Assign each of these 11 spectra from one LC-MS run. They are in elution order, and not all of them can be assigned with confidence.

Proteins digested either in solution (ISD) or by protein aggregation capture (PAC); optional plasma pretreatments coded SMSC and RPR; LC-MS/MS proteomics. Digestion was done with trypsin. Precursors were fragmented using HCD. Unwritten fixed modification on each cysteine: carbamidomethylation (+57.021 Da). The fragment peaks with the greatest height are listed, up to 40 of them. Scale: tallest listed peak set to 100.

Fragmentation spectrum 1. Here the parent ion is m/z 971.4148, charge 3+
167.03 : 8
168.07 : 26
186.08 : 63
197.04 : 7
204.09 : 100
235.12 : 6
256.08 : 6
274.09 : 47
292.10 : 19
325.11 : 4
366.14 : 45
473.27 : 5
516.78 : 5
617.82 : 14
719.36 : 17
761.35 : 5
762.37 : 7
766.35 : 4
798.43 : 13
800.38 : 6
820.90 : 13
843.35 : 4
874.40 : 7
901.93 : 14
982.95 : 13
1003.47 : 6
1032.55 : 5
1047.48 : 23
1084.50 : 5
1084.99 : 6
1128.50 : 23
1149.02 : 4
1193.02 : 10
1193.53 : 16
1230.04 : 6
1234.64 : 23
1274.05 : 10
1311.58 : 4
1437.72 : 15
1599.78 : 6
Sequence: none found
Measured neutral mass: 2911.223 Da

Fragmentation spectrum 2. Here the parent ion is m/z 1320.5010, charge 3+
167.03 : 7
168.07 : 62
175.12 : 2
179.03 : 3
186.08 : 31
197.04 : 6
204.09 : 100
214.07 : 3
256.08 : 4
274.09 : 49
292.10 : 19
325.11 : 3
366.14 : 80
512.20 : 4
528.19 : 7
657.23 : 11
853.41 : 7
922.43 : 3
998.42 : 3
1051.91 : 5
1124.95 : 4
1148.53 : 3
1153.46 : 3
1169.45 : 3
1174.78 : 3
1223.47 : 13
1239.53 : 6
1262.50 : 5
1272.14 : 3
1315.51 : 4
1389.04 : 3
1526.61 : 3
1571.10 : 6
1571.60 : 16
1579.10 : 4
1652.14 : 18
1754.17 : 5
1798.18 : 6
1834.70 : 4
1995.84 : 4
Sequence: unidentified
Measured neutral mass: 3958.481 Da

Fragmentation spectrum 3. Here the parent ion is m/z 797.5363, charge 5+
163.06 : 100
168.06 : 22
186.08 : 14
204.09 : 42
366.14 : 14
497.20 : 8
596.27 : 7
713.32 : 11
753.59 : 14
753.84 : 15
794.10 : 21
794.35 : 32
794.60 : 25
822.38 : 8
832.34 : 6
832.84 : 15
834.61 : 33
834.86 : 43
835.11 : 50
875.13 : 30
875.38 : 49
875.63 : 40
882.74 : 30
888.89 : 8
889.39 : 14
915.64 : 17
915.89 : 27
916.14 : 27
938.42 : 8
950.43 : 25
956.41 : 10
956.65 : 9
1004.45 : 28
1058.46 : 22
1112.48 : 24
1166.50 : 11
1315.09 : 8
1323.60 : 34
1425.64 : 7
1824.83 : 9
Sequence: no reliable match
Measured neutral mass: 3982.645 Da

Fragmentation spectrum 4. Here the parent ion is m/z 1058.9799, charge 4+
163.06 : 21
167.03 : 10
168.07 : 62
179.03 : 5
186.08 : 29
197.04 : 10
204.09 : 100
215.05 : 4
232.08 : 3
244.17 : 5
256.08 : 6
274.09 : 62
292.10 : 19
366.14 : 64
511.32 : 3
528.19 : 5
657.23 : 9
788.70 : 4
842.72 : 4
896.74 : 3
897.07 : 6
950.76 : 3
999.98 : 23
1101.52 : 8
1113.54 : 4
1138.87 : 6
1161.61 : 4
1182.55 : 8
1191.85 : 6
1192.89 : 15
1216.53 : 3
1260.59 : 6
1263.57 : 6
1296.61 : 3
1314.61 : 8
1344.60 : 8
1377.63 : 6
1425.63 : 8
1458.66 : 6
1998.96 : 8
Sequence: no confident match
Measured neutral mass: 4231.890 Da

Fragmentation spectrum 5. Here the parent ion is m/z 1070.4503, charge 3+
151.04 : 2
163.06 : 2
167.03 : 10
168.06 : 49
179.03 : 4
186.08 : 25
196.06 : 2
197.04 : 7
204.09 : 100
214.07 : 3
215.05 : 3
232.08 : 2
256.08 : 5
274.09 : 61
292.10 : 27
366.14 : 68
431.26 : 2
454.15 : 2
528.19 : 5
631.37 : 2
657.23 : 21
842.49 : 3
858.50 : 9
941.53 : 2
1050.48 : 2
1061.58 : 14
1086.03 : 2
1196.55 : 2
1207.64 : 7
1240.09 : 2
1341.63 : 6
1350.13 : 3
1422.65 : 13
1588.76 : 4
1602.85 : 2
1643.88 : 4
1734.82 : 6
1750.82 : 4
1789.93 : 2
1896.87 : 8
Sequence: N[+2350.8304]LSIQVGK - 90%
Formula: C127H213N17O77
Bonds covered: 2 of 7
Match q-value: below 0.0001
Measured neutral mass: 3208.329 Da
Fragment matches:
151.04 : 2 "unknown"
163.06 : 2 "unknown"
167.03 : 10 "unknown"
168.06 : 49 "HexNAc-2H2O"
179.03 : 4 "unknown"
186.08 : 25 "HexNAc-H2O"
196.06 : 2 "unknown"
197.04 : 7 "unknown"
204.09 : 100 "HexNAc"
214.07 : 3 "unknown"
215.05 : 3 "unknown"
232.08 : 2 "unknown"
256.08 : 5 "unknown"
274.09 : 61 "NeuAc-H2O"
292.10 : 27 "NeuAc"
366.14 : 68 "HexHexNAc"
431.26 : 2 "y4"
454.15 : 2 "unknown"
528.19 : 5 "Hex2HexNAc"
631.37 : 2 "y6"
657.23 : 21 "HexHexNAcNeuAc"
842.49 : 3 "unknown"
858.50 : 9 "Y0"
941.53 : 2 "unknown"
1050.48 : 2 "unknown"
1061.58 : 14 "Y1"
1086.03 : 2 "unknown"
1196.55 : 2 "unknown"
1207.64 : 7 "Y1+Fuc"
1240.09 : 2 "unknown"
1341.63 : 6 "unknown"
1350.13 : 3 "unknown"
1422.65 : 13 "unknown"
1588.76 : 4 "Y4"
1602.85 : 2 "unknown"
1643.88 : 4 "unknown"
1734.82 : 6 "unknown"
1750.82 : 4 "Y5"
1789.93 : 2 "unknown"
1896.87 : 8 "unknown"

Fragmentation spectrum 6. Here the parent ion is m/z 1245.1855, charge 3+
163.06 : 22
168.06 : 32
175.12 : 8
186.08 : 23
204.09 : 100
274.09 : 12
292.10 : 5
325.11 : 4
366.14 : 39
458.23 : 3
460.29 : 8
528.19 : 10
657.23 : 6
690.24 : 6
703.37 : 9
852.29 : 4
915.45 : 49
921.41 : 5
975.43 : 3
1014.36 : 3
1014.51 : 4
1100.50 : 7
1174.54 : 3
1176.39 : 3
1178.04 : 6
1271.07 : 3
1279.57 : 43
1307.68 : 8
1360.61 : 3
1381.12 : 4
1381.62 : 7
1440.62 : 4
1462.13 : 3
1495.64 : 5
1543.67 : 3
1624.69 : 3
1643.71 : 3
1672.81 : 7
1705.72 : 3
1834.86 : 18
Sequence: GLTFQQNASSM[+15.9949]CVPDQDTAIR carrying about 1378 Da of N-glycan of unsettled composition - 90%
Measured neutral mass: 3732.535 Da
Fragment matches:
163.06 : 22 "unknown"
168.06 : 32 "HexNAc-2H2O"
175.12 : 8 "y1"
186.08 : 23 "HexNAc-H2O"
204.09 : 100 "HexNAc"
274.09 : 12 "unknown"
292.10 : 5 "unknown"
325.11 : 4 "unknown"
366.14 : 39 "HexHexNAc"
458.23 : 3 "y8^2"
460.29 : 8 "y4"
528.19 : 10 "Hex2HexNAc"
657.23 : 6 "unknown"
690.24 : 6 "unknown"
703.37 : 9 "y6"
852.29 : 4 "unknown"
915.45 : 49 "y8"
921.41 : 5 "unknown"
975.43 : 3 "unknown"
1014.36 : 3 "unknown"
1014.51 : 4 "y9"
1100.50 : 7 "unknown"
1174.54 : 3 "y10"
1176.39 : 3 "unknown"
1178.04 : 6 "Y0^2"
1271.07 : 3 "unknown"
1279.57 : 43 "Y1^2"
1307.68 : 8 "unknown"
1360.61 : 3 "unknown"
1381.12 : 4 "Y2^2"
1381.62 : 7 "Y2^2 isotope"
1440.62 : 4 "b13"
1462.13 : 3 "Y3^2"
1495.64 : 5 "y13"
1543.67 : 3 "unknown"
1624.69 : 3 "unknown"
1643.71 : 3 "unknown"
1672.81 : 7 "unknown"
1705.72 : 3 "unknown"
1834.86 : 18 "unknown"

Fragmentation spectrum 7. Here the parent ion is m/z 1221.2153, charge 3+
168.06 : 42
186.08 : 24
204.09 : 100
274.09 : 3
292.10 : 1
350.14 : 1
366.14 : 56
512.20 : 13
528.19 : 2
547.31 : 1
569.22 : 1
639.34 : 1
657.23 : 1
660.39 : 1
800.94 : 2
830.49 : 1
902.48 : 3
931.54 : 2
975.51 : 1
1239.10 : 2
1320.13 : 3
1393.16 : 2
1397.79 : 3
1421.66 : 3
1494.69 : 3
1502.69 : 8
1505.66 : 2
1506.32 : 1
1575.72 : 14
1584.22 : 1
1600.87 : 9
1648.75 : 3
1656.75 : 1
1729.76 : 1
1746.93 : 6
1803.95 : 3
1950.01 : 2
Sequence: VPGN[+2262.8143]VTAVLGETLK picked at isotope +1 - 90%
Formula: C149H250N22O82
Bonds covered: 5 of 13
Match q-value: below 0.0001
Measured neutral mass: 3660.624 Da (M+1 peak)
Fragment matches:
168.06 : 42 "HexNAc-2H2O"
186.08 : 24 "HexNAc-H2O"
204.09 : 100 "HexNAc"
274.09 : 3 "NeuAc-H2O"
292.10 : 1 "NeuAc"
350.14 : 1 "unknown"
366.14 : 56 "HexHexNAc"
512.20 : 13 "HexHexNAcFuc"
528.19 : 2 "Hex2HexNAc"
547.31 : 1 "y5"
569.22 : 1 "unknown"
639.34 : 1 "b7"
657.23 : 1 "HexHexNAcNeuAc"
660.39 : 1 "y6"
800.94 : 2 "Y1^2"
830.49 : 1 "y8"
902.48 : 3 "Y2^2"
931.54 : 2 "y9"
975.51 : 1 "Y2+Fuc^2"
1239.10 : 2 "unknown"
1320.13 : 3 "unknown"
1393.16 : 2 "unknown"
1397.79 : 3 "Y0"
1421.66 : 3 "unknown"
1494.69 : 3 "unknown"
1502.69 : 8 "unknown"
1505.66 : 2 "unknown"
1506.32 : 1 "unknown"
1575.72 : 14 "unknown"
1584.22 : 1 "unknown"
1600.87 : 9 "Y1"
1648.75 : 3 "unknown"
1656.75 : 1 "unknown"
1729.76 : 1 "unknown"
1746.93 : 6 "Y1+Fuc"
1803.95 : 3 "Y2"
1950.01 : 2 "Y2+Fuc"

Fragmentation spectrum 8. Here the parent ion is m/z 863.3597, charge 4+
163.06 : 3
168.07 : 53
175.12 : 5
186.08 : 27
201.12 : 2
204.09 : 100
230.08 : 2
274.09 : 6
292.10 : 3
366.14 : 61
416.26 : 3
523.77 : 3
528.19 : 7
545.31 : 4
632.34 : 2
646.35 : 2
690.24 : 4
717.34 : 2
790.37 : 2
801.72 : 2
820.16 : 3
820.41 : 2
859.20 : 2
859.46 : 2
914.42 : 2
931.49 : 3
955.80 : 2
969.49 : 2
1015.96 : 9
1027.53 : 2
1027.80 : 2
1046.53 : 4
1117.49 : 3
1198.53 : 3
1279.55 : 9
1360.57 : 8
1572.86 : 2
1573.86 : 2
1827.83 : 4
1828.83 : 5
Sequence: GTFTDCALANMTEQIR plus an N-glycan near 1623 Da; its composition is open - 90%
Measured neutral mass: 3449.410 Da
Fragment matches:
163.06 : 3 "unknown"
168.07 : 53 "HexNAc-2H2O"
175.12 : 5 "y1"
186.08 : 27 "HexNAc-H2O"
201.12 : 2 "unknown"
204.09 : 100 "HexNAc"
230.08 : 2 "unknown"
274.09 : 6 "unknown"
292.10 : 3 "unknown"
366.14 : 61 "HexHexNAc"
416.26 : 3 "y3"
523.77 : 3 "unknown"
528.19 : 7 "Hex2HexNAc"
545.31 : 4 "y4"
632.34 : 2 "unknown"
646.35 : 2 "y5"
690.24 : 4 "unknown"
717.34 : 2 "unknown"
790.37 : 2 "unknown"
801.72 : 2 "unknown"
820.16 : 3 "unknown"
820.41 : 2 "unknown"
859.20 : 2 "unknown"
859.46 : 2 "unknown"
914.42 : 2 "Y0^2"
931.49 : 3 "unknown"
955.80 : 2 "unknown"
969.49 : 2 "unknown"
1015.96 : 9 "Y1^2"
1027.53 : 2 "unknown"
1027.80 : 2 "unknown"
1046.53 : 4 "unknown"
1117.49 : 3 "Y2^2"
1198.53 : 3 "Y3^2"
1279.55 : 9 "Y4^2"
1360.57 : 8 "Y5^2"
1572.86 : 2 "unknown"
1573.86 : 2 "unknown"
1827.83 : 4 "Y0"
1828.83 : 5 "Y0 isotope"

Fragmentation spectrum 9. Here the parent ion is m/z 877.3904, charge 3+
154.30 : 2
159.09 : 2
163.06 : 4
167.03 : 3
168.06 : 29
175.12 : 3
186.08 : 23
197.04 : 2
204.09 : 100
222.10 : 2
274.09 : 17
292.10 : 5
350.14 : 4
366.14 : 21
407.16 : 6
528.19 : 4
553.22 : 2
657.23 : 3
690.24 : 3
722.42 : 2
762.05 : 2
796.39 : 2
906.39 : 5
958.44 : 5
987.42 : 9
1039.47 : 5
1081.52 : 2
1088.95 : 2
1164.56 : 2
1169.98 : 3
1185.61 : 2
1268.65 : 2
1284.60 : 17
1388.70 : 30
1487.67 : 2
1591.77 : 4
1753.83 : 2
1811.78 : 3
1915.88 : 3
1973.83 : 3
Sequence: SYNVTSVLFR, glycosylated (about 1445 Da of glycan, composition uncertain) - 90%
Measured neutral mass: 2629.149 Da
Fragment matches:
154.30 : 2 "unknown"
159.09 : 2 "unknown"
163.06 : 4 "unknown"
167.03 : 3 "unknown"
168.06 : 29 "HexNAc-2H2O"
175.12 : 3 "y1"
186.08 : 23 "HexNAc-H2O"
197.04 : 2 "unknown"
204.09 : 100 "HexNAc"
222.10 : 2 "unknown"
274.09 : 17 "unknown"
292.10 : 5 "unknown"
350.14 : 4 "unknown"
366.14 : 21 "HexHexNAc"
407.16 : 6 "unknown"
528.19 : 4 "Hex2HexNAc"
553.22 : 2 "unknown"
657.23 : 3 "unknown"
690.24 : 3 "unknown"
722.42 : 2 "y6"
762.05 : 2 "unknown"
796.39 : 2 "Y2^2"
906.39 : 5 "unknown"
958.44 : 5 "Y4^2"
987.42 : 9 "unknown"
1039.47 : 5 "Y5^2"
1081.52 : 2 "unknown"
1088.95 : 2 "unknown"
1164.56 : 2 "unknown"
1169.98 : 3 "unknown"
1185.61 : 2 "Y0"
1268.65 : 2 "unknown"
1284.60 : 17 "unknown"
1388.70 : 30 "Y1"
1487.67 : 2 "unknown"
1591.77 : 4 "Y2"
1753.83 : 2 "Y3"
1811.78 : 3 "unknown"
1915.88 : 3 "Y4"
1973.83 : 3 "unknown"

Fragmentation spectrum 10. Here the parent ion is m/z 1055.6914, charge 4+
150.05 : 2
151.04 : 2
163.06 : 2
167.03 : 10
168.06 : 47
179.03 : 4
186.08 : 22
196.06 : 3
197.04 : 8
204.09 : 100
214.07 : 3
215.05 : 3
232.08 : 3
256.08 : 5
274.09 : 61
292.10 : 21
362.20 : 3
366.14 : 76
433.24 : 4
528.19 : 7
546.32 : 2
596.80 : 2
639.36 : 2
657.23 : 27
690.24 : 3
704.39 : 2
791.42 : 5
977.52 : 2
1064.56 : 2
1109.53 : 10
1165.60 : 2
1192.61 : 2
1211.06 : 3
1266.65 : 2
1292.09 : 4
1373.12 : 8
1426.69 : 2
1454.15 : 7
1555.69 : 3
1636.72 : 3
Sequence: VIDFN[+2204.7724]CTTSSVSSALANTK - 90%
Formula: C168H275N29O93S
Bonds covered: 10 of 18
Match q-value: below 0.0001
Measured neutral mass: 4218.736 Da
Fragment matches:
150.05 : 2 "unknown"
151.04 : 2 "unknown"
163.06 : 2 "unknown"
167.03 : 10 "unknown"
168.06 : 47 "HexNAc-2H2O"
179.03 : 4 "unknown"
186.08 : 22 "HexNAc-H2O"
196.06 : 3 "unknown"
197.04 : 8 "unknown"
204.09 : 100 "HexNAc"
214.07 : 3 "unknown"
215.05 : 3 "unknown"
232.08 : 3 "unknown"
256.08 : 5 "unknown"
274.09 : 61 "NeuAc-H2O"
292.10 : 21 "NeuAc"
362.20 : 3 "y3"
366.14 : 76 "HexHexNAc"
433.24 : 4 "y4"
528.19 : 7 "Hex2HexNAc"
546.32 : 2 "y5"
596.80 : 2 "unknown"
639.36 : 2 "unknown"
657.23 : 27 "HexHexNAcNeuAc"
690.24 : 3 "unknown"
704.39 : 2 "y7"
791.42 : 5 "y8"
977.52 : 2 "y10"
1064.56 : 2 "y11"
1109.53 : 10 "Y1^2"
1165.60 : 2 "y12"
1192.61 : 2 "unknown"
1211.06 : 3 "Y2^2"
1266.65 : 2 "y13"
1292.09 : 4 "Y3^2"
1373.12 : 8 "Y4^2"
1426.69 : 2 "y14"
1454.15 : 7 "Y5^2"
1555.69 : 3 "unknown"
1636.72 : 3 "unknown"

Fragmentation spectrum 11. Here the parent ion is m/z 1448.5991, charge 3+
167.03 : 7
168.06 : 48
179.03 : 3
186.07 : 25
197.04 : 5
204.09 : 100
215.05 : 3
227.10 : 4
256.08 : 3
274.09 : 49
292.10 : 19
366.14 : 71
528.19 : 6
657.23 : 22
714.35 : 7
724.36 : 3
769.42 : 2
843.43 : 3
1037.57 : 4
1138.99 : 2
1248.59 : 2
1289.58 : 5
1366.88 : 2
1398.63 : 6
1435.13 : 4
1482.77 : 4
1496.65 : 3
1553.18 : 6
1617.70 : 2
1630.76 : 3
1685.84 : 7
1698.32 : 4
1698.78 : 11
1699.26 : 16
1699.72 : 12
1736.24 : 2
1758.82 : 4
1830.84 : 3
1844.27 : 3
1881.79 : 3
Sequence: no reliable match
Measured neutral mass: 4342.775 Da